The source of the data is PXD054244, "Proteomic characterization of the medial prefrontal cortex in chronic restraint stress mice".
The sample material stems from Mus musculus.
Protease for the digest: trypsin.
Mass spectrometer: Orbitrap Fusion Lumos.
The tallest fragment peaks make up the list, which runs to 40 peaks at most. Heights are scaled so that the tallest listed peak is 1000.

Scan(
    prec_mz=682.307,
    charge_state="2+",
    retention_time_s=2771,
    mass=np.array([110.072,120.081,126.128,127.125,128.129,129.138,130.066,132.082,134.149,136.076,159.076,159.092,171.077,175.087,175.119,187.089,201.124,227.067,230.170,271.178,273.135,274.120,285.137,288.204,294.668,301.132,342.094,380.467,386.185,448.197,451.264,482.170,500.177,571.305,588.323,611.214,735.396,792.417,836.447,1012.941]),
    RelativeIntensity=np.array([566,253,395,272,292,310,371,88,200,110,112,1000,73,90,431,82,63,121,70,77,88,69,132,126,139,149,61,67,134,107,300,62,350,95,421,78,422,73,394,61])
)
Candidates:
- Q(-nh3)DDWTFHYLR (0.70)
Precursor neutral mass: 1362.599 Da
Explained peaks:
175.119: y1
288.204: y2
451.264: y3
588.323: y4
735.396: y5
836.447: y6
227.067: b2
342.094: b3
271.178: y2-NH3
571.305: y4-NH3
611.214: b5-H2O
273.135: internal HY-CO
285.137: internal FH
301.132: internal HY
386.185: internal TFH
448.197: internal FHY
110.072: Imm-H
120.081: Imm-F
136.076: Imm-Y
159.092: Imm-W